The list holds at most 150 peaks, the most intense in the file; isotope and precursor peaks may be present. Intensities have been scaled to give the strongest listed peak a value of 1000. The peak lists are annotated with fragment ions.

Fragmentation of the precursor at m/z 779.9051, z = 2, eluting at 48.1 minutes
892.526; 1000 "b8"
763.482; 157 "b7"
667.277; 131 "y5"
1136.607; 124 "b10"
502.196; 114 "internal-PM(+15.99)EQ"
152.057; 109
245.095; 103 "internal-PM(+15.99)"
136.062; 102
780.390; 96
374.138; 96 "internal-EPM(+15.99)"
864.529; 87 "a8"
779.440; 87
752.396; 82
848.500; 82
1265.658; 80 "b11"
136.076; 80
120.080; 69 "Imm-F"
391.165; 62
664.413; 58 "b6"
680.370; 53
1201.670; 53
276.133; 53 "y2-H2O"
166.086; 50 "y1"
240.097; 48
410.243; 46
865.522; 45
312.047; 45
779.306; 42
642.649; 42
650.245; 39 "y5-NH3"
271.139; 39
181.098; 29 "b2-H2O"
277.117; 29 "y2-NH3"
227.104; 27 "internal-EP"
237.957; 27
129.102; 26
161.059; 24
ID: TPRPVIVEPM(+15.99)EQF, probability 99%
Formula: C70H111N17O21S; Share of listed intensity explained: 65%; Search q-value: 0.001; Protein match: Paraspeckle component 1 (PSPC1, Q8WXF1); Neutral mass: 1557.796 Da; Order not shown by the fragments: T1-I6, P9-M10

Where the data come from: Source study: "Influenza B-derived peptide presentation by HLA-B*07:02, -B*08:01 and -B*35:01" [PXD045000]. The biological source of the sample is Homo sapiens. Was there a digestion step? No, the peptides were measured without protease treatment. Instrument: Q Exactive.